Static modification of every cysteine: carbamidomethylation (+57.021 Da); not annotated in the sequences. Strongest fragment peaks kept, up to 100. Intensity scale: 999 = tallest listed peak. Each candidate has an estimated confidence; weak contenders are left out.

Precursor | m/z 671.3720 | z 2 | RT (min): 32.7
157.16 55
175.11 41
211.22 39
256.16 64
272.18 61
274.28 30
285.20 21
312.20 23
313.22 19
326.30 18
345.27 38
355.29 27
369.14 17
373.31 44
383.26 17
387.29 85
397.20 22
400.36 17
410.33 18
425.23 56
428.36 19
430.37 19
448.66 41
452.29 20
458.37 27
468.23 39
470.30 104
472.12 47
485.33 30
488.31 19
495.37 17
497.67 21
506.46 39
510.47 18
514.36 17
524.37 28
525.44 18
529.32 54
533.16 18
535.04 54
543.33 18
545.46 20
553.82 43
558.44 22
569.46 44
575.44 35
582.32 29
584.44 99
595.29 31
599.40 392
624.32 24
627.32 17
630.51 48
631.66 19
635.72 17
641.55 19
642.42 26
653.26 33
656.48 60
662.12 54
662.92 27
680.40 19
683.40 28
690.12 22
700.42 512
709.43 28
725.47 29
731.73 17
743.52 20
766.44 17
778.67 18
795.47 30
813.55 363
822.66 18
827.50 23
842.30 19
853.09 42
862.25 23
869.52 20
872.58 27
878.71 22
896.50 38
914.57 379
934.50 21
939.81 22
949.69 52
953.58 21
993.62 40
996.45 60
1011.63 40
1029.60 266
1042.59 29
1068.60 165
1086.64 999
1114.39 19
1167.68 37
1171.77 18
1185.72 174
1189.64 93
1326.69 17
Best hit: GVVGDTLTPDIVR
Confidence: 0.99
Molecular formula: C58H100N16O20
Explained intensity: 63%
Cleavages seen: 10 of 12
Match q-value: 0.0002
Order not shown by the fragments: G1-V2, P9-D10
Identified fragments: y1 (175.11), b3 (256.16), y2 (274.28), a4 (285.20), y3 (387.29), y4-NH3 (485.33), b6 (529.32), y5-NH3 (582.32), y11-H2O++ (584.44), y5 (599.40), b7-H2O (624.32), b7 (642.42), y6-NH3 (683.40), y6 (700.42), b8-H2O (725.47), y7-H2O (795.47), y7 (813.55), y8-H2O (896.50), y8 (914.57), y9-H2O (1011.63), y9 (1029.60), b11 (1068.60), y10 (1086.64), y11 (1185.72)

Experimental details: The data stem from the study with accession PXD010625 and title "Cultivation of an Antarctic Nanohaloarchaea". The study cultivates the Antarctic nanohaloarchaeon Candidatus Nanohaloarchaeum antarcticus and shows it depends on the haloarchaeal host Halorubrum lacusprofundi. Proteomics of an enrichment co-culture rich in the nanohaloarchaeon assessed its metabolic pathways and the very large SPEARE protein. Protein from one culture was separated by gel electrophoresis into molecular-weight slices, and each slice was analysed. Conditions of this sample: run type: fraction series; organism: Candidatus Nanohaloarchaeum antarcticus with Halorubrum lacusprofundi (enrichment co-culture); material: cells (whole cell protein extract); extract: SDS-PAGE gel slice, in-gel trypsin digest; fraction: gel slice 95-175 kDa. Protein cleavage by trypsin. Instrument: Orbitrap Fusion Lumos. MS2 resolution: low (0.5 m/z tolerance).